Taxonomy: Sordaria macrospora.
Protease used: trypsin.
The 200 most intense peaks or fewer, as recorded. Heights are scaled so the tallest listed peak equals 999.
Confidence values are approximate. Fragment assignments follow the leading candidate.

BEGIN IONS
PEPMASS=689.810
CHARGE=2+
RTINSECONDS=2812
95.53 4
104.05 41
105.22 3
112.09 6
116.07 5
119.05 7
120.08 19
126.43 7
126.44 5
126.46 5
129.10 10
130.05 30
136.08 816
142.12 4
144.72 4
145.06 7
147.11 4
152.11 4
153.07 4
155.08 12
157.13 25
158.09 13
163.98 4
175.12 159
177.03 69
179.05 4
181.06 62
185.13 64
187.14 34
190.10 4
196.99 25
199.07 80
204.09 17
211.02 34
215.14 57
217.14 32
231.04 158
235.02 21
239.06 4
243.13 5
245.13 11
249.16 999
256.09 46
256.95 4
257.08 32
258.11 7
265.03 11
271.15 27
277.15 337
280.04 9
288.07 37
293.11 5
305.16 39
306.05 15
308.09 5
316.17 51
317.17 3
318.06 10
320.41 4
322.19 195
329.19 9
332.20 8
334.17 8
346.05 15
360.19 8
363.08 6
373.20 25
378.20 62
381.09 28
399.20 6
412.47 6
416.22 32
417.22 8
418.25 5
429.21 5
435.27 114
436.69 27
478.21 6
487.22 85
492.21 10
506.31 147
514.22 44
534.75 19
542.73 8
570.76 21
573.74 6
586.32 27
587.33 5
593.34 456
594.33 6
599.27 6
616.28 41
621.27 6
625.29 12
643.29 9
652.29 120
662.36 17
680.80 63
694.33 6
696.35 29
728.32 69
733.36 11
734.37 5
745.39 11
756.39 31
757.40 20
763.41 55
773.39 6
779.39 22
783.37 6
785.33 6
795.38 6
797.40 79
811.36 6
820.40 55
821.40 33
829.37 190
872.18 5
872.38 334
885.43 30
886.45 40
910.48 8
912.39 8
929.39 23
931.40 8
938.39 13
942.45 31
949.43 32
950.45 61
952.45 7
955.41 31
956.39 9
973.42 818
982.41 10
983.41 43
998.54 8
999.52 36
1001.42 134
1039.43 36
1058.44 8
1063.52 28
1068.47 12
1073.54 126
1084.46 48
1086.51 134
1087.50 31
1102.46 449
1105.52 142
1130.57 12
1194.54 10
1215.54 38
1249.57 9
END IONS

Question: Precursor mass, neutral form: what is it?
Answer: First m/z − 1.00728, then × 2: 1377.605 Da.

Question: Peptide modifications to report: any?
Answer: Yes, specifically glutathionylation on C4.

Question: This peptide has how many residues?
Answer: Peptide length = 9 residues.

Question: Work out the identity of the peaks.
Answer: 175.12 is y1 | 322.19 is y2 | 435.27 is y3 | 506.31 is y4 | 593.34 is y5 | 1001.42 is y6 | 1102.46 is y7 | 1215.54 is y8 | 277.15 is b2 | 378.20 is b3 | 158.09 is y1-NH3 | 305.16 is y2-NH3 | 418.25 is y3-NH3 | 983.41 is y6-H2O | 492.21 is y6-H2O++ | 1084.46 is y7-H2O | 542.73 is y7-H2O++ | 599.27 is y8-H2O++ | 360.19 is b3-H2O | 1039.43 is b7-H2O | 249.16 is a2 | 680.80 is p-H2O++ | 157.13 is int(AI-CO) | 185.13 is int(AI) | 187.14 is int(LT-CO) | 215.14 is int(LT) | 332.20 is int(AIF) | 112.09 is R-NH3 immonium | 120.08 is F immonium | 136.08 is Y immonium

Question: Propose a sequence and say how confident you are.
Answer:
#1 YLTC(gsh)SAIFR | probable

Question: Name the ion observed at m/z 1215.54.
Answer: What appears at m/z 1215.54 is y8, namely the last 8 residues (LTCSAIFR), charge 1+.

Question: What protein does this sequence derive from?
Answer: Tubulin beta chain (SMACR_00640, A0A8S8ZB69), residues 264 to 272; the same sequence is also encoded elsewhere (other genes: 2).